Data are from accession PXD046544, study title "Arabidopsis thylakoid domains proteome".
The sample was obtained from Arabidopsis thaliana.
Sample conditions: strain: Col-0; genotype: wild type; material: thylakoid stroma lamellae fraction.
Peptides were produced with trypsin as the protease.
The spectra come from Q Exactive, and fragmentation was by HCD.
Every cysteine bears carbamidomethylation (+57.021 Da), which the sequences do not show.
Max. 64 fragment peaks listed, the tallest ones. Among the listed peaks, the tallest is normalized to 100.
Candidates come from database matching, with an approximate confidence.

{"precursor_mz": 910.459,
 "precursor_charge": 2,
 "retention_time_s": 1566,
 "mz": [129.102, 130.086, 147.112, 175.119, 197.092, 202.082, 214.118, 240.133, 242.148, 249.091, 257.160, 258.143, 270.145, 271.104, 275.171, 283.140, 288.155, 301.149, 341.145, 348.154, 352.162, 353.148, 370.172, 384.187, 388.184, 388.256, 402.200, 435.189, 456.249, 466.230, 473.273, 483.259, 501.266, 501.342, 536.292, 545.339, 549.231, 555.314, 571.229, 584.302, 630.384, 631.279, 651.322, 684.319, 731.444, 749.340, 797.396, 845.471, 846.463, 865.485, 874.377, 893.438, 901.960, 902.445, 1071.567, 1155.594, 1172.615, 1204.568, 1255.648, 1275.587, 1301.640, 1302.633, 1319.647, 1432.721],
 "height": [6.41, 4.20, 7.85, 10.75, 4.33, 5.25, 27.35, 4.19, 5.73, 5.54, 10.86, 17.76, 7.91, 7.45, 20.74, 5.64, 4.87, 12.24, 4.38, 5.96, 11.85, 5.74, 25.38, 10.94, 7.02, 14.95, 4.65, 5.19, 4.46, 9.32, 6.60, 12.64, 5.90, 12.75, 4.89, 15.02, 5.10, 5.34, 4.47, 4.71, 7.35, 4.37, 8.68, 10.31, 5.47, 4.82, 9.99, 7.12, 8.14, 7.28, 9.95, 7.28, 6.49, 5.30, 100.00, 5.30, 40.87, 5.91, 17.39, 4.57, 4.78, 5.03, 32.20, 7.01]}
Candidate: VNSSIM[Oxidation]TPENTELIQK
ID confidence: 0.99
Modifications: oxidation on M6
Molecular formula: C76H130N20O29S
Monoisotopic mass: 1818.9033 Da
Cleavages seen: 13 of 15
Observed mass: 1818.903 Da
Residues whose order the peaks leave open: V1-N2, P8-E9
Interpreted peaks: 1071.567 (y9), 1172.615 (y10), 1319.647 (y11), 214.118 (b2), 370.172 (b4-H2O), 275.171 (y2), 258.143 (y2-NH3), 1255.648 (y11-CH4SO), 388.256 (y3), 501.342 (y4), 483.259 (b5-H2O), 301.149 (b3), 257.160 (y2-H2O), 684.319 (int. PENTEL), 651.322 (y11-H2O 2+), 270.145 (int. SSI-H2O), 147.112 (y1), 630.384 (y5), 845.471 (y7), 388.184 (b4), 1432.721 (y12), 473.273 (a5), 901.960 (precursor-NH3 2+), 129.102 (y1-H2O), 501.266 (b5), 242.148 (int. IQ), 283.140 (b3-H2O), 249.091 (int. M[Oxidation]T), 731.444 (y6), 1155.594 (y10-NH3), 202.082 (int. NS), 435.189 (int. SSIM[Oxidation]), 1302.633 (y11-NH3), 536.292 (y9 2+), 288.155 (int. SSI), 749.340 (b7), 1301.640 (y11-H2O), 584.302 (b6-CH4SO), 402.200 (int. NSSI), 341.145 (int. PEN), 631.279 (b6-NH3), 197.092 (b2-NH3), 130.086 (y1-NH3)